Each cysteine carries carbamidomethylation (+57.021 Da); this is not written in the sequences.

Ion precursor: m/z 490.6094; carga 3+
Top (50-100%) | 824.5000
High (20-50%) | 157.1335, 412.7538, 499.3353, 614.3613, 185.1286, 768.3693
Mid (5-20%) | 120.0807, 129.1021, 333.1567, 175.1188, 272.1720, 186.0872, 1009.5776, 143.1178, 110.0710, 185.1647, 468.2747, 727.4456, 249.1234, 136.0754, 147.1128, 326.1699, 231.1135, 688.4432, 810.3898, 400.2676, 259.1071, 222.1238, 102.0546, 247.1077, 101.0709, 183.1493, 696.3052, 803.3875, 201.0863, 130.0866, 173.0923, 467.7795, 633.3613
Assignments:
- y7, 824.5000
- a2, 157.1335
- y7 2+, 412.7538
- y4, 499.3353
- y5, 614.3613
- b2, 185.1286
- Imm-F, 120.0807
- internal FGQ, 333.1567
- y1, 175.1188
- y2, 272.1720
- internal GQ, 186.0872
- y9, 1009.5776
- y6, 727.4456
- internal PLD, 326.1699
- y3, 400.2676
- Imm-E, 102.0546
- Imm-Q, 101.0709
- internal AE, 201.0863
- internal AE-CO, 173.0923
- y8-H2O 2+, 467.7795
Leading candidate: LAEFGQPLDVKPR
Assignment confidence: secure
Modified residues: none; Chemical formula: C67H108N18O19; Intensity explained: 67%; Bond coverage: 9 of 12; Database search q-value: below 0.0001; Protein match: DNA-directed RNA polymerase subunit beta (POLR1B, S8F8D7); Protein's organism: Toxoplasma gondii; Residues whose order the peaks leave open: L1-A2, E3-F4, G5-Q6

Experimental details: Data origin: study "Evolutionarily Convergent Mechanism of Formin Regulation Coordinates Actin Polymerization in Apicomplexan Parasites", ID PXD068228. Taxonomy: Toxoplasma gondii ME49. Conditions of this sample: strain: ME49; extract: in-gel tryptic digest. The enzyme used for digestion was trypsin. Measurements were performed with Orbitrap Eclipse as the instrument.